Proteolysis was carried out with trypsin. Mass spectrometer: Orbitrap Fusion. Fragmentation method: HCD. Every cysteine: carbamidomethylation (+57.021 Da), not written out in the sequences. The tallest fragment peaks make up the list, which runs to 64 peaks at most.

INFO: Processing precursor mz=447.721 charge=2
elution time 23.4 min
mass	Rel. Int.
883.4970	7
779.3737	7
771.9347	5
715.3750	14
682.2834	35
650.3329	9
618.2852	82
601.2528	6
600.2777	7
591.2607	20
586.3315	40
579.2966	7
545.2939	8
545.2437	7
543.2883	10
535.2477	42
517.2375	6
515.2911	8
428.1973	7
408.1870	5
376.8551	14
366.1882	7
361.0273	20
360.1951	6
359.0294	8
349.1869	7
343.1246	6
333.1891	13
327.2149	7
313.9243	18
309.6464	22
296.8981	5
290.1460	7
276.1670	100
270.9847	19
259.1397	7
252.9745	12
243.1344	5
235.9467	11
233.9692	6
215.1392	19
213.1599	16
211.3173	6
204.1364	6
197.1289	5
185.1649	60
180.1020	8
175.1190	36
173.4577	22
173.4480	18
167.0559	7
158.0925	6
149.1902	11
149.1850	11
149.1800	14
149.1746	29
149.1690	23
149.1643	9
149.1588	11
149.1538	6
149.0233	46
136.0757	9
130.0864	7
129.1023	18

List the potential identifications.
- VIM[+15.9949]GSDTR (very likely, 95%)

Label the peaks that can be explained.
ion	m/z
y1-NH3	158.0925
y1	175.1190
a2	185.1649
b2	213.1599
y2-NH3	259.1397
y2	276.1670
b3	360.1951
y5-H2O	517.2375
y5	535.2477
y6-CH4SO	618.2852
y6	682.2834

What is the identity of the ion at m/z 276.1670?
mz=276.1670; ion=y2; description=the last 2 residues (TR), charge 1+